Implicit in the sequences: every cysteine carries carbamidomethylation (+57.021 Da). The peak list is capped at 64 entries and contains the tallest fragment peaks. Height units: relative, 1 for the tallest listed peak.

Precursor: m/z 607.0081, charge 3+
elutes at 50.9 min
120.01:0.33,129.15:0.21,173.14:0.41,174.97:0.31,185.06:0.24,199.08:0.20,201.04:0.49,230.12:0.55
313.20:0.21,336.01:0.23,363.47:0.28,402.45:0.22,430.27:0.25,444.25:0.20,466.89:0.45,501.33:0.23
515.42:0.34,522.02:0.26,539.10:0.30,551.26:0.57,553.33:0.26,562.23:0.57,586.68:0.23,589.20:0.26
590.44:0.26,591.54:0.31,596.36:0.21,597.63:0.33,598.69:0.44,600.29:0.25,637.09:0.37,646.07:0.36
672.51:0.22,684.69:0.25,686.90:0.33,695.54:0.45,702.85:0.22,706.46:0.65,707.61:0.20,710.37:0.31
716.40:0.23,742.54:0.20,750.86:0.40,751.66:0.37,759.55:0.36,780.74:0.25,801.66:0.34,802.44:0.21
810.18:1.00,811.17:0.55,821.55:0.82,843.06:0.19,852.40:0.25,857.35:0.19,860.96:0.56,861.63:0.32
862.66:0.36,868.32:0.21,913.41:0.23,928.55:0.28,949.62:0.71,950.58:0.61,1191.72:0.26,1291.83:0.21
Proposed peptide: VTTQVVNKQDGTFLLR, 99%
PTMs: none; Chemical formula: C80H135N23O25; Share of listed intensity explained: 35%; Cleavages seen: 11 of 15; Source protein: protein disulfide-isomerase (TGME49_238040, S8GGD3); Organism: Toxoplasma gondii; Order not shown by the fragments: G11-L15
Annotation: y(14)(2+) (810.18), y(7) (821.55), y(8) (949.62), y(6) (706.46), y(15)(2+) (860.96), b(2) (201.04), y(12)(2+) (695.54), a(2) (173.14), y(13)(2+) (759.55), y(11)(2+) (646.07), immonium F (120.01), y(1) (174.97), y(10) (1191.72), b(4) (430.27), y(10)(2+) (596.36), y(6)+i (707.61), b(7) (742.54)

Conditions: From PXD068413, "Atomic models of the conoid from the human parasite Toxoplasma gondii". The origin of the sample is Toxoplasma gondii. The protease used was trypsin. Source instrument: Orbitrap Eclipse. Fragment tolerance: 0.5 m/z.